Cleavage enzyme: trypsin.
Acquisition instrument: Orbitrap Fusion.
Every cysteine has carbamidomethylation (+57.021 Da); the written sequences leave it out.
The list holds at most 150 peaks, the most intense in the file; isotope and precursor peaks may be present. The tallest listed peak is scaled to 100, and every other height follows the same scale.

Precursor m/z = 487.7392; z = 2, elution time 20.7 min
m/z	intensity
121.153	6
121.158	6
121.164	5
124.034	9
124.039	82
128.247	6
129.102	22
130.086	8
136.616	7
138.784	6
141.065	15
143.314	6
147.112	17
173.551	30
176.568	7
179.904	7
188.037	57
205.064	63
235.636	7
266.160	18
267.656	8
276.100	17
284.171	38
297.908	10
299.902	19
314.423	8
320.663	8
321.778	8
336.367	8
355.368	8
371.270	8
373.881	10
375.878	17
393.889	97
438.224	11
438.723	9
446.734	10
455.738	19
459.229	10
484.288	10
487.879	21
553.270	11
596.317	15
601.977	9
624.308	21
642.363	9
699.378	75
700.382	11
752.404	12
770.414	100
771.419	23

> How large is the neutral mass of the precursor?
First m/z − 1.00728, then × 2: 973.464 Da.

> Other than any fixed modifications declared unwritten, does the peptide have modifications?
Yes; oxidation on M2.

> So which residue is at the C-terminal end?
Lysine, written K.

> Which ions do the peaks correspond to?
y1 +K = 147.112, y2 +H = 284.171, y4 +SL = 484.288, y7 +GGT = 699.378, y8 +A = 770.414, y9++ +M[Oxidation] = 459.229, b2 +GM[Oxidation] = 205.064, b3 +A = 276.100, y1-H2O = 129.102, y1-NH3 = 130.086, y2-H2O = 266.160, y8-H2O = 752.404, b2-CH4SO = 141.065, p-CH4SO++ = 455.738, y7 M+1 = 700.382, y8 M+1 = 771.419

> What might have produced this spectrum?
1. GM[Oxidation]AGGTSLHK (confidence 99%)

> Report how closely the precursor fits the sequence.
The mass error is -1.3 ppm, as the calculated m/z is 487.7398.

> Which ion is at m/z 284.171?
It is y2 at m/z 284.171: the last 2 residues (HK), charge 1+.

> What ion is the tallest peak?
m/z 770.414 is assigned as y8, that is, the last 8 residues (AGGTSLHK), charge 1+.

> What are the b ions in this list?
b2 and b3.